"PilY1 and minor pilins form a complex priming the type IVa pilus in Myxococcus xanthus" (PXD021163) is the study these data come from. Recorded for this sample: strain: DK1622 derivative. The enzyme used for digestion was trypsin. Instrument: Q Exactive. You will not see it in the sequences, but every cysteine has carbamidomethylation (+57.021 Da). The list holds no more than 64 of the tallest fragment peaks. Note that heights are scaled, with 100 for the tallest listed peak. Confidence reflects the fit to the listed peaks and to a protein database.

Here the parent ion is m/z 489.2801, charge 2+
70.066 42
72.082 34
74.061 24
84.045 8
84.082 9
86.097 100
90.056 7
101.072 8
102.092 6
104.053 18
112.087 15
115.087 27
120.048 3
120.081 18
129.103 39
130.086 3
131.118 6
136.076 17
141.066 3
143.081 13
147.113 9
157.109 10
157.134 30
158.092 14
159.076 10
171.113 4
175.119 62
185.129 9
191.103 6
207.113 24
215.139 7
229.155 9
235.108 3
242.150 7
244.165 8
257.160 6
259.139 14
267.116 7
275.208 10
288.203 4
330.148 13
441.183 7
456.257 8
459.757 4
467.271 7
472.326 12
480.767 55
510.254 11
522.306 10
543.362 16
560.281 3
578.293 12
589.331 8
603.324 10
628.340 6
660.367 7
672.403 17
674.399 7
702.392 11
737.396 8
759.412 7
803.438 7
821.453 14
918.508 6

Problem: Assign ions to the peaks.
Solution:
175.119: y1 +R
522.306: y4 +FVT
821.453: y7 +GLE
456.257: b4
603.324: b5 +F
702.392: b6 +V
803.438: b7 +T
157.109: y1-18
158.092: y1-17
259.139: y2-17
674.399: a6
480.767: p-17^2
72.082: immonium V
74.061: immonium T
84.045: immonium E-18
86.097: immonium L/I
112.087: immonium R-17
120.081: immonium F

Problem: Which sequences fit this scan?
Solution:
  RGLEFVTR [0.99]

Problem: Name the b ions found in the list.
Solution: b4, b5, b6 and b7.